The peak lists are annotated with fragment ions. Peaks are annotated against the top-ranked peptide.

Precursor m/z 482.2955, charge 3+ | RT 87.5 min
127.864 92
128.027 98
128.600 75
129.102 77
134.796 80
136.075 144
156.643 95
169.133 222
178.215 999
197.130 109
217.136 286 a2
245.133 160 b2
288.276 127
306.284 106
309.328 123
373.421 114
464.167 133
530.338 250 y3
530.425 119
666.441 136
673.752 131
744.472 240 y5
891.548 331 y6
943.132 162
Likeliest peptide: MLLPVFTLK(gg)LR
Reliability: 0.90
Close rivals: n/a
PTMs: a diglycine remnant of ubiquitin on K9 | Molecular formula: C68H117N17O15S | Calculated mass: 1443.8636 Da | Precursor error: +0.8 ppm | Matched intensity: 29% | Bonds covered: 4 of 10 | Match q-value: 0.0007 | Protein match: BBSome complex member BBS2 (BBS2, Q9BXC9) | Organism: Homo sapiens | Observed mass: 1443.865 Da

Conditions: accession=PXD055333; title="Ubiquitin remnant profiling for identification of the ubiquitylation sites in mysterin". The sample under study is from Homo sapiens. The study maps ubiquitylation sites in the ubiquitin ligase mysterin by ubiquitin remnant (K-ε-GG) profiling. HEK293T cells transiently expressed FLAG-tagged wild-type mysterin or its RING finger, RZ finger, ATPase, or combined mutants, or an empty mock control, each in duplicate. Enzymatic digestion was performed using trypsin. For these measurements the instrument was Orbitrap Fusion Lumos and fragmentation was done by HCD.